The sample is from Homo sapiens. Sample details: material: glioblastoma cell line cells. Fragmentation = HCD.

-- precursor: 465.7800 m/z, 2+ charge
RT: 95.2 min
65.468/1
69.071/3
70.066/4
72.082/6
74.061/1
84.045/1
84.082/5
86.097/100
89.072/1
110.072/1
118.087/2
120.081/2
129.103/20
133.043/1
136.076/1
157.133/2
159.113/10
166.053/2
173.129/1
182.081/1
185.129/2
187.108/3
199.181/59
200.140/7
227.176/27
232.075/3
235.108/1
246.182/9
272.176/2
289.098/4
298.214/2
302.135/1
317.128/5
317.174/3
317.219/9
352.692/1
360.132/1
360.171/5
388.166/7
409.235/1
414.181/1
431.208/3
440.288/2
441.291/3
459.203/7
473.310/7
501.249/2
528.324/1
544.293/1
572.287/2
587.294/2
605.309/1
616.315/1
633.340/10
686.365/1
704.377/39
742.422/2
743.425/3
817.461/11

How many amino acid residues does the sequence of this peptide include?
Peptide length = 9 residues.

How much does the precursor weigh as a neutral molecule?
Computed: 929.545 Da. Method: (m/z − 1.00728) × 2.

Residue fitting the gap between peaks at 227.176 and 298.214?
The residue matching the gap of 71.038 is alanine (A), residue mass 71.037.

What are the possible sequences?
ILAC(+57.02)GVAKV
Assignment confidence: confident

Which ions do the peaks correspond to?
imm(L/I)	86.097
a(2)	199.181
y(7)	704.377
b(2)	227.176
y(8)	817.461
y(6)	633.340
y(3)	317.219
y(2)	246.182
internal AK	200.140
y(5)	473.310
internal AC(+57.02)GV	388.166
imm(V)	72.082
internal C(+57.02)GV	317.128
imm(K-NH3)	84.082
internal AC(+57.02)G	289.098
internal AC(+57.02)	232.075
y(6)(2+)	317.174
internal LA	185.129
y(1)	118.087
b(3)	298.214
internal LA-CO	157.133
y(7)(2+)	352.692
y(8)(2+)	409.235
imm(C(cam))	133.043
y(6)-NH3	616.315

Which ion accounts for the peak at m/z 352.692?
The annotation at m/z 352.692 is y(7)(2+), which stands for the last 7 residues (ACGVAKV), charge 2+.